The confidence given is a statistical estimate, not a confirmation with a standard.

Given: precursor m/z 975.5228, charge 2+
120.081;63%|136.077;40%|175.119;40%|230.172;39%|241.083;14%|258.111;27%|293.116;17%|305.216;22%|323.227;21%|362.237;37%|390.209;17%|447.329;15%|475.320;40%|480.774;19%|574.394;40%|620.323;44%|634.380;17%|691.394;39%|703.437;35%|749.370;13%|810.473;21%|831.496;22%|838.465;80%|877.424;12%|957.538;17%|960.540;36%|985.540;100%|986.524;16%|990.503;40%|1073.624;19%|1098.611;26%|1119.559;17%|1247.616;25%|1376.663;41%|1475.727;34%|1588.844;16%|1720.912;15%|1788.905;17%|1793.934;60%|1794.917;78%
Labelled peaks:
| m/z | ion |
|---|---|
| 175.119 | y(1) +R |
| 390.209 | y(3) +SQ |
| 620.323 | y(5) +MV |
| 749.370 | y(6) +E |
| 877.424 | y(7) +Q |
| 990.503 | y(8) +I |
| 1119.559 | y(9) +E |
| 1247.616 | y(10) +Q |
| 1376.663 | y(11) +E |
| 1475.727 | y(12) +V |
| 362.237 | b(1) +[TMTpro]-G |
| 475.320 | b(2) +I |
| 574.394 | b(3) +V |
| 703.437 | b(4) +E |
| 831.496 | b(5) +Q |
| 960.540 | b(6) +E |
| 1073.624 | b(7) +I |
| 447.329 | a(2) |
| 258.111 | internal-EQ |
| 305.216 | whole tag |
Rank 1: [TMTpro]-GIVEQEIQEMVSQR, probability 0.99
PTMs: a TMTpro tag on the N-terminus
Intensity explained: 45%
Bonds covered: 11 of 13
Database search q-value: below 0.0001
From protein: Huntingtin (Htt, P42859)
Position in protein: 2529-2542
Order taken from the database: M10-V11, S12-Q13

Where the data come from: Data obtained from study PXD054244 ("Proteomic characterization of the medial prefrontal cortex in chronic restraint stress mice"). The sample derives from Mus musculus. The enzyme used for digestion was trypsin. Which instrument? Orbitrap Fusion Lumos.